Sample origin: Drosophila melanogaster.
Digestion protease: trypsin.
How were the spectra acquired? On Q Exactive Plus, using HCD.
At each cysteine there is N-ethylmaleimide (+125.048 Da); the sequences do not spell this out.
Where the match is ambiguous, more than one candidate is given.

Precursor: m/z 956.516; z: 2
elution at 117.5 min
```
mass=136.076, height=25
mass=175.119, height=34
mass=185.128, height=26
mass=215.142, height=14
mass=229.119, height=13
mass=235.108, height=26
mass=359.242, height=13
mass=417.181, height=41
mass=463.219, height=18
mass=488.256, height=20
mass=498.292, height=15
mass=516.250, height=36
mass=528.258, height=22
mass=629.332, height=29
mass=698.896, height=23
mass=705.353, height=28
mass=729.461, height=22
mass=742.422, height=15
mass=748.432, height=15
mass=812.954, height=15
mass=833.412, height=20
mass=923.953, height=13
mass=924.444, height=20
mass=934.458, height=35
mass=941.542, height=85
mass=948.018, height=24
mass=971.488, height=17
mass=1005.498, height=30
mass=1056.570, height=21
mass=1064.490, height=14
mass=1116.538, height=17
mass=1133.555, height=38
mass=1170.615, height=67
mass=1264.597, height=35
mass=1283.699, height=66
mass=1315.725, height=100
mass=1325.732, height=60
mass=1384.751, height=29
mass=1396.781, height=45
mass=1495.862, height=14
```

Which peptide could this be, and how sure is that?
1) MGVQ(deam)VLINDPDKLEAIR (0.99)

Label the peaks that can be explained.
y8 = 941.542, y10 = 1170.615, y11 = 1283.699, y12 = 1396.781, b4 = 417.181, b5 = 516.250, y1 = 175.119, b6 = 629.332, internal AI = 185.128, y12^2 = 698.896, y6 = 729.461, y9 = 1056.570, a5 = 488.256, b9 = 971.488, y13^2 = 748.432, b7 = 742.422, y14^2 = 812.954, y13 = 1495.862, y3 = 359.242, internal VQ(deam) = 229.119

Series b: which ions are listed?
b4, b5, b6, b7 and b9.